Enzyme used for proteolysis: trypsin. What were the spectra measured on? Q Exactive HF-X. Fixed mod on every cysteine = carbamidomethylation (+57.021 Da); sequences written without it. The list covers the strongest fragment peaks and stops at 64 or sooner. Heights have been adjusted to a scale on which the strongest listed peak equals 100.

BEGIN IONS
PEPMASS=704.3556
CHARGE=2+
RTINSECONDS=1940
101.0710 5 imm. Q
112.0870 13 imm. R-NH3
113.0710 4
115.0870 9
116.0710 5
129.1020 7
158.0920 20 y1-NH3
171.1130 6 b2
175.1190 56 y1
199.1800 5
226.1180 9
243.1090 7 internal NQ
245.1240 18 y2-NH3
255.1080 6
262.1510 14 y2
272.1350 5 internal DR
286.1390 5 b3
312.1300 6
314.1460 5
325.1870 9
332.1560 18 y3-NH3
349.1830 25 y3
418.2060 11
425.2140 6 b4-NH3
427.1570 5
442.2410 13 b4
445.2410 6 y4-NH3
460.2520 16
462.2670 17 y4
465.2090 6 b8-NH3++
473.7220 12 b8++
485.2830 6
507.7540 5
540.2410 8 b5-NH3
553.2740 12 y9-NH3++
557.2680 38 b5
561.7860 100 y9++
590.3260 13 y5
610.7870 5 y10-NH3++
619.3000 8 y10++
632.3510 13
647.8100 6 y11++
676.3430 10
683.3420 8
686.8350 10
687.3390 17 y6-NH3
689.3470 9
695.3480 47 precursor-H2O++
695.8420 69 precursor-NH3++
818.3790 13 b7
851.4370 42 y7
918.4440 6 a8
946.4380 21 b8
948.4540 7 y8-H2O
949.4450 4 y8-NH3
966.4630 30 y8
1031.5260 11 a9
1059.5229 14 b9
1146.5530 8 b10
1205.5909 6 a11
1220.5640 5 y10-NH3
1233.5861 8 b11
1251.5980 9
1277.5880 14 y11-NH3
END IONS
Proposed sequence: LGDRDFNQLSSR (confidence 0.99)
Formula: C58H94N20O21; Share of listed intensity explained: 82%; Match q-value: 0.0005; Measured neutral mass: 1406.697 Da; Peptide ends: one end was not made by the enzyme; Residues whose order the peaks leave open: F6-N7